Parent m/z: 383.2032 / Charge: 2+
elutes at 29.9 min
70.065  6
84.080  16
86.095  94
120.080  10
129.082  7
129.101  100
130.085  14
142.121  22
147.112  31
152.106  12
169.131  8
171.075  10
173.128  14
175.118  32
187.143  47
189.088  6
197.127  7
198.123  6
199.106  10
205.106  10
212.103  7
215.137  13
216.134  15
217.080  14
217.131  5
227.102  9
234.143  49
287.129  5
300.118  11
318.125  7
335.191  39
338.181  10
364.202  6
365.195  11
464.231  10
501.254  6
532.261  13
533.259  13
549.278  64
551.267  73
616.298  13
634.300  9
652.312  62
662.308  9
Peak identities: 147.112 [y1+ +K], 234.143 [y2+ +S], 335.191 [y3+ +T], 464.231 [y4+ +E], 551.267 [y5+ +S], 652.312 [y6+ +T], 215.137 [b2+ +LT], 532.261 [b5+ +SET], 129.101 [y1-H2O+], 130.085 [y1-NH3+], 216.134 [y2-H2O+], 533.259 [y5-H2O+], 634.300 [y6-H2O+], 197.127 [b2-H2O+], 187.143 [a2+], 171.075 [internal TS-H2O], 189.088 [internal TS], 217.080 [internal SE], 300.118 [internal TSE-H2O], 318.125 [internal TSE], 84.080 [imm. K-NH3], 86.095 [imm. L/I]
Proposed sequence: LTSETSK (99%)
Mass error: +0.3 ppm | Matched intensity: 70%

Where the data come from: Sample details: organism: Saccharomyces cerevisiae. Digestion enzyme: trypsin. Peptides were fragmented with HCD.